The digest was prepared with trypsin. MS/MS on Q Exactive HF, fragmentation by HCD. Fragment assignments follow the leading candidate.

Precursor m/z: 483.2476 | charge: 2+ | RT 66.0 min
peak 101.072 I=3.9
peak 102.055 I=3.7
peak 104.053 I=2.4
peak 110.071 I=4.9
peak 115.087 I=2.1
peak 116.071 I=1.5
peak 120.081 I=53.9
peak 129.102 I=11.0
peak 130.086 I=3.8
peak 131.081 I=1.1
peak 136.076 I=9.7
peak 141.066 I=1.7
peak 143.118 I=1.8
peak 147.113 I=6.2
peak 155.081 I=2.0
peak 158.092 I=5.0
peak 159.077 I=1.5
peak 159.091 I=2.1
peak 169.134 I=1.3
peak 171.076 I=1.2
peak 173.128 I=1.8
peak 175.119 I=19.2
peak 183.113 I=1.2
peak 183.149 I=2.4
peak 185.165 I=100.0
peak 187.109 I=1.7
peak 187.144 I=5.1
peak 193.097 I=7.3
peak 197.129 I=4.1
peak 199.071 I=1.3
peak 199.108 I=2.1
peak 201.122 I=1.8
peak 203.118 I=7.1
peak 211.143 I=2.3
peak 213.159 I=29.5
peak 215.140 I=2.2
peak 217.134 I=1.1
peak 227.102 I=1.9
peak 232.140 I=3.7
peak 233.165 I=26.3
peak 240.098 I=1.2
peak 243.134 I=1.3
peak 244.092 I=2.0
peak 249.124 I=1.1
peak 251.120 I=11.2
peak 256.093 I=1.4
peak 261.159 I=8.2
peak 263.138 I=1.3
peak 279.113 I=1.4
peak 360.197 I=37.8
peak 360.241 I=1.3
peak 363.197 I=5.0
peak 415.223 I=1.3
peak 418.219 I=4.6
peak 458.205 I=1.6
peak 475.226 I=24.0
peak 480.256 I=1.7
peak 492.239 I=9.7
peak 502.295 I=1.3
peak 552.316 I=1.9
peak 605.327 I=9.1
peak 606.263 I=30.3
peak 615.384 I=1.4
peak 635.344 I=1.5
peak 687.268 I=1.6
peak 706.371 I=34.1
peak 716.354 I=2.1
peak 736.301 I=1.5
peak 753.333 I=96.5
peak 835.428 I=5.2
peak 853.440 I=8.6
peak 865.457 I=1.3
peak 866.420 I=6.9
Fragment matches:
101.07	immonium Q
104.05	immonium M
120.08	immonium F
158.09	y1-NH3
175.12	y1
185.17	a2
213.16	b2
232.14	y2
233.17	internal IF-CO
244.09	internal DQ
251.12	internal FM-CO
261.16	internal IF
279.11	internal FM
360.20	y3
458.21	y4-NH3
475.23	y4
606.26	y5
736.30	y6-NH3
753.33	y6
866.42	y7
Matches:
#1 VIFMDQGR (99%)
Calculated mass: 964.4800 Da; Precursor error: +0.6 ppm; Cleavages seen: 7 of 7; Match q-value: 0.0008; Order not fixed by the main ion series: none